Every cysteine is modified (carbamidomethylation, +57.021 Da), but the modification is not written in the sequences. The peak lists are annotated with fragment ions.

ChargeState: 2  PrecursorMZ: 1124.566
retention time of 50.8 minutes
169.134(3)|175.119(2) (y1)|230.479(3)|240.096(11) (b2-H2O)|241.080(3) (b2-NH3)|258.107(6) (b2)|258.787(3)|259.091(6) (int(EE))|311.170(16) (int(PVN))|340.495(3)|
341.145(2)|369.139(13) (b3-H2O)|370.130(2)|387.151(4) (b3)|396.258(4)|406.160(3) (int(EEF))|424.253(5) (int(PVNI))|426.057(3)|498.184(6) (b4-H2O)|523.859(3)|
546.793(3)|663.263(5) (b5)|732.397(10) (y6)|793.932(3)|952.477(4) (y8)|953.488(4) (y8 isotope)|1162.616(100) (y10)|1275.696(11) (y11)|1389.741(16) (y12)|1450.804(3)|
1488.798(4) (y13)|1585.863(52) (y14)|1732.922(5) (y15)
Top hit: EQEEFPVNIPLGYSTQQLR
Probability: 99%
PTMs: none
Monoisotopic mass: 2247.1172 Da
Explained intensity: 90%
Backbone bonds with an ion: 11 of 18

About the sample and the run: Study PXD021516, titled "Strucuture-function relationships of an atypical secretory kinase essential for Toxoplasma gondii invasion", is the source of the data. Sample origin: Toxoplasma gondii GT1. Proteolytic enzyme: trypsin. Measurements were performed with Q Exactive Plus as the instrument.